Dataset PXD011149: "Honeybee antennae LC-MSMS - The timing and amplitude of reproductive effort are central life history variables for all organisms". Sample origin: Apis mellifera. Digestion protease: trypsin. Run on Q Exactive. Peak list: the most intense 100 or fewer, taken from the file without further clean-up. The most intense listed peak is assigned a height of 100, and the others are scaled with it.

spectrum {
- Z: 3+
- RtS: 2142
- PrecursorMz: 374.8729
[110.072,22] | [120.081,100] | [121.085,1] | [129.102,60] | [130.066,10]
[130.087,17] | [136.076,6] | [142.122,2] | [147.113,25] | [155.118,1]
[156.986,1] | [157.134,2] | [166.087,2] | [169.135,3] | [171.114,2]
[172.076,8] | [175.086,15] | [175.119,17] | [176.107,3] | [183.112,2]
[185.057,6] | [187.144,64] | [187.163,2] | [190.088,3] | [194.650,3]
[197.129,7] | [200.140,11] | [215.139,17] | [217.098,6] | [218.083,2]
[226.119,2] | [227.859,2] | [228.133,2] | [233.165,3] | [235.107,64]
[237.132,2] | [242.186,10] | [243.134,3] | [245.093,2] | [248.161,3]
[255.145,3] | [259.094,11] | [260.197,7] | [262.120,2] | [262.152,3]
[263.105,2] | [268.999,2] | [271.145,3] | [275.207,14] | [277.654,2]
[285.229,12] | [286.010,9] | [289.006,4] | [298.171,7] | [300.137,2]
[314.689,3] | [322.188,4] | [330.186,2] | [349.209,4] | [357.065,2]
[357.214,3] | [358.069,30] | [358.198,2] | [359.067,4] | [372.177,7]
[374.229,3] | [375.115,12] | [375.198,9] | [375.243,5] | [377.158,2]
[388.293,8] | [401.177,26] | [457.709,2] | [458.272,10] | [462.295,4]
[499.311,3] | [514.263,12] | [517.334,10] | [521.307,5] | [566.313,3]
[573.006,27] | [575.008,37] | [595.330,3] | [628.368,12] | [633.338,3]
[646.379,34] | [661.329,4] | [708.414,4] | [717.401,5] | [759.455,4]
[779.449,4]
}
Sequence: DFTLEELKK (confident)
Calculated monoisotopic mass: 1121.5968 Da | Error: +0.0 ppm | Cleavages seen: 7 of 8 | Species: Apis mellifera | Observed mass: 1121.597 Da | Residues the ladder does not order: D1-F2
Ion assignments:
120.081: F immonium
235.107: a2
129.102: y1-H2O
646.379: y5
147.113: y1
130.087: y1-NH3
275.207: y2
628.368: y5-H2O
517.334: y4
388.293: y3
372.177: int(LEE)
759.455: y6
194.650: y3^2+
314.689: y5-H2O^2+
263.105: b2
245.093: b2-H2O
121.085: F immonium isotope